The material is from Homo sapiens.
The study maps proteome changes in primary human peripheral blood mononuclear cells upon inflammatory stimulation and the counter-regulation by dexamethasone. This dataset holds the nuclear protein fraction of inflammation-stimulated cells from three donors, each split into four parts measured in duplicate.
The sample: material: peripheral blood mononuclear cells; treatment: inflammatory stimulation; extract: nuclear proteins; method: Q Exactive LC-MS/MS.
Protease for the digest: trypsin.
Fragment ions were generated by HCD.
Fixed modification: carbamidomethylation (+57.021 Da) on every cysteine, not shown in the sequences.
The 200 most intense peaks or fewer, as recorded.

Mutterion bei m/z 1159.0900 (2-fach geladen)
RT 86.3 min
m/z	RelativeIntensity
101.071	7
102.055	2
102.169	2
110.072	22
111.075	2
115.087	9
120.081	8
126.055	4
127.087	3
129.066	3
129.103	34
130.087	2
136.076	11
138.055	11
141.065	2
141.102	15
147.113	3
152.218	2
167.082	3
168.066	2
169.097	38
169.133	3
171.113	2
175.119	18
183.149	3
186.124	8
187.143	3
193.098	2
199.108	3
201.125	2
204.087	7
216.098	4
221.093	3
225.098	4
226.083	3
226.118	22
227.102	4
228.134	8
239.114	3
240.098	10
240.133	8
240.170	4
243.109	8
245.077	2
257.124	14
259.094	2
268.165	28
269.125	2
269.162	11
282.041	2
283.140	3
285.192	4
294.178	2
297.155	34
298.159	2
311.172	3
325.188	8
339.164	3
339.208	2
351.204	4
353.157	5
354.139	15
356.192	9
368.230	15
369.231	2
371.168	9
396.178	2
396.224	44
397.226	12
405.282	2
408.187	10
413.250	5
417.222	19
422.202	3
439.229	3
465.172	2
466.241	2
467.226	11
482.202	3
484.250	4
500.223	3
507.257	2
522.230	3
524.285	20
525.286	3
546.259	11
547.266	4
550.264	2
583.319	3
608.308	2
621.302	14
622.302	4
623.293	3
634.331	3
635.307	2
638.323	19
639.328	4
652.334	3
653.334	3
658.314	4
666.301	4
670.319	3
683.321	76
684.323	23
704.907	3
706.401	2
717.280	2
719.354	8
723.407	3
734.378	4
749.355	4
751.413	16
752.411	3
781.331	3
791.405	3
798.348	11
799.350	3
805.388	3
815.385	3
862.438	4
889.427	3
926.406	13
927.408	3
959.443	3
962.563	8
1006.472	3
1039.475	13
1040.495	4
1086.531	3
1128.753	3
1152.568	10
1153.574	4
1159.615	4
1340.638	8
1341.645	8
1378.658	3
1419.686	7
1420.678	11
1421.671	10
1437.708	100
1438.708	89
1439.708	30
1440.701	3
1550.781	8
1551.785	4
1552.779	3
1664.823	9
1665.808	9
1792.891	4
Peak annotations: 101.071 = a(2), 102.055 = Imm-E, 110.072 = Imm-H, 111.075 = Imm-H isotope, 129.066 = b(2), 141.102 = AP-CO internal, 169.097 = AP internal, 171.113 = AV internal, 175.119 = y(1), 226.118 = b(3), 228.134 = VQ internal, 240.133 = APA internal, 243.109 = QN internal, 257.124 = QQ internal, 268.165 = PAV internal, 269.162 = a(4), 297.155 = b(4), 298.159 = b(4) isotope, 325.188 = NIP internal, 356.192 = VQQ internal, 368.230 = a(5), 369.231 = a(5) isotope, 371.168 = QQN internal, 396.224 = b(5), 397.226 = b(5) isotope, 417.222 = y(3), 484.250 = QQNI internal, 507.257 = b(6)-NH3, 524.285 = b(6), 525.286 = b(6) isotope, 546.259 = y(4), 547.266 = y(4) isotope, 634.331 = b(7)-H2O, 635.307 = b(7)-NH3, 638.323 = PAVQQN internal, 639.328 = PAVQQN internal isotope, 652.334 = b(7), 653.334 = b(7) isotope, 666.301 = y(5)-NH3, 683.321 = y(5), 684.323 = y(5) isotope, 719.354 = y(12)^2+, 749.355 = b(8)-NH3, 781.331 = y(6)-NH3, 798.348 = y(6), 799.350 = y(6) isotope, 862.438 = b(9)-NH3, 926.406 = y(7), 927.408 = y(7) isotope, 1039.475 = y(8), 1152.568 = y(9), 1153.574 = y(9) isotope, 1340.638 = y(11), 1341.645 = y(11) isotope, 1419.686 = y(12)-H2O, 1420.678 = y(12)-NH3, 1421.671 = y(12)-NH3 isotope, 1437.708 = y(12), 1438.708 = y(12) isotope, 1439.708 = y(12) 2nd isotope, 1440.701 = y(12) 3rd isotope, 1550.781 = y(13), 1551.785 = y(13) isotope, 1552.779 = y(13) 2nd isotope, 1664.823 = y(14), 1792.891 = y(15)
Proposed sequence: GAPAVQQNIPSTLLQDHENQR at M+1 - fairly high, 90%
Mods: none
Molecular formula: C97H158N32O34
Monoisotopic mass: 2315.1618 Da
Protein: Actin nucleation-promoting factor WAS (WAS, P42768)
Protein positions: 14-34
Protein's organism: Homo sapiens
Measured neutral mass: 2316.165 Da (M+1 peak)